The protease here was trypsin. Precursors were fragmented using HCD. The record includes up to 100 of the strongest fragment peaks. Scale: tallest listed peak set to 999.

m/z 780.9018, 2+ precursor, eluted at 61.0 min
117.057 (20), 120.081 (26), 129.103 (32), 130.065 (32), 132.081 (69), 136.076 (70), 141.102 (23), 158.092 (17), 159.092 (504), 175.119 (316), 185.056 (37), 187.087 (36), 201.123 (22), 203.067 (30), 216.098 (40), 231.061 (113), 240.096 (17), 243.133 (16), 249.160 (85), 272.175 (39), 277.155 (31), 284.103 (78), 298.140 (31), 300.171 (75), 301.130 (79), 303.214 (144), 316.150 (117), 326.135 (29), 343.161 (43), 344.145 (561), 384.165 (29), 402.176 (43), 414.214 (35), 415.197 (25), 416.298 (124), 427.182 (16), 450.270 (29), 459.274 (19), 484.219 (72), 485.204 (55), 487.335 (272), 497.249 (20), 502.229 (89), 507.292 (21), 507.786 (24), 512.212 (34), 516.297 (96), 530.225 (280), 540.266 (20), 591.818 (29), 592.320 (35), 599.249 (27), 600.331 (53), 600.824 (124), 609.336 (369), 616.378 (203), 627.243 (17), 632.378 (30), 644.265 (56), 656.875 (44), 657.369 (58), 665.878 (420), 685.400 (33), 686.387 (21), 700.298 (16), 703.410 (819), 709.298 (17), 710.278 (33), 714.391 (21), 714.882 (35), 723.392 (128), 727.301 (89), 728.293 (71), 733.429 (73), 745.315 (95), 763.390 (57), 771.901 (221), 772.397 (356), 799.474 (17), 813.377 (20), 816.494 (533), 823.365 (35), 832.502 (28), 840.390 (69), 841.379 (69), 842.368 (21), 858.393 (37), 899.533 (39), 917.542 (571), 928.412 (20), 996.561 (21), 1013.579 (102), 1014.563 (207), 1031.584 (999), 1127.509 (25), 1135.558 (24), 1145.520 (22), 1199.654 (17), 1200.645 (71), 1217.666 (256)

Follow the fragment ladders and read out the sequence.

The precursor's neutral mass is 1559.789 Da, given m/z 780.9018 and charge 2+.

y ions: C-terminus first, starting mass water plus a proton (19.018):
y1 175.119: +156.101 = R
y2 303.214: +128.095 = K
y3 416.298: +113.084 = L/I
y4 487.335: +71.037 = A
y5 616.378: +129.043 = E
y6 703.410: +87.032 = S
y7 816.494: +113.084 = L/I
y8 917.542: +101.048 = T
y9 1031.584: +114.042 = N
y10 1217.666: +186.082 = W
Delta mass, final y ion to intact peptide (MH+): 343.13 = a gap, left open

We read the b series from the N-terminus, starting from a proton (1.007):
b2 231.061: +230.054 = possibly D + D
b3 344.145: +113.084 = L/I
b4 530.225: +186.080 = W
b5 644.265: +114.040 = N
b6 745.315: +101.050 = T
b7 858.393: +113.078 = L/I
b? 1145.520: +287.127 = a gap consistent with M + R, or T + W
The last b ion falls 397.27 short of MH+ minus water, which corresponds to a gap, left open

Together the steps give {230.054}LWNTLSEALKR, with each open stretch written as its mass. Read L as L or I.

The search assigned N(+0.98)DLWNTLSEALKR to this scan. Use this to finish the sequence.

- N(+0.98)D: calculated 230.054, observed 230.054
The peptide's calculated mass is 1559.794 Da.

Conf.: confident, 99%
Peaks accounted for: {"158.092": "y1-17", "159.092": "Imm-W", "175.119": "y1", "201.123": "LS internal", "203.067": "a2", "216.098": "NT internal", "231.061": "b2", "272.175": "LW-28 internal", "300.171": "LW internal", "301.130": "WN internal", "303.214": "y2", "316.150": "a3", "326.135": "b3-18", "344.145": "b3", "384.165": "WNT-18 internal", "402.176": "WNT internal", "414.214": "LWN internal", "415.197": "DLW internal", "416.298": "y3", "450.270": "y8-18^2+", "459.274": "y8^2+", "487.335": "y4", "502.229": "a4", "507.292": "y9-18^2+", "507.786": "y9-17^2+", "512.212": "b4-18", "516.297": "y9^2+", "530.225": "b4", "600.331": "y10-18^2+", "600.824": "y10-17^2+", "609.336": "y10^2+", "616.378": "y5", "627.243": "b5-17", "644.265": "b5", "656.875": "y11-18^2+", "657.369": "y11-17^2+", "665.878": "y11^2+", "685.400": "y6-18", "686.387": "y6-17", "703.410": "y6", "714.391": "y12-18^2+", "714.882": "y12-17^2+", "723.392": "y12^2+", "727.301": "b6-18", "728.293": "b6-17", "745.315": "b6", "771.901": "precursor-18^2+", "772.397": "precursor-17^2+", "799.474": "y7-17", "816.494": "y7", "840.390": "b7-18", "841.379": "b7-17", "858.393": "b7", "899.533": "y8-18", "917.542": "y8", "928.412": "b8-17", "1013.579": "y9-18", "1014.563": "y9-17", "1031.584": "y9", "1127.509": "b10-18", "1145.520": "b10", "1199.654": "y10-18", "1200.645": "y10-17", "1217.666": "y10"}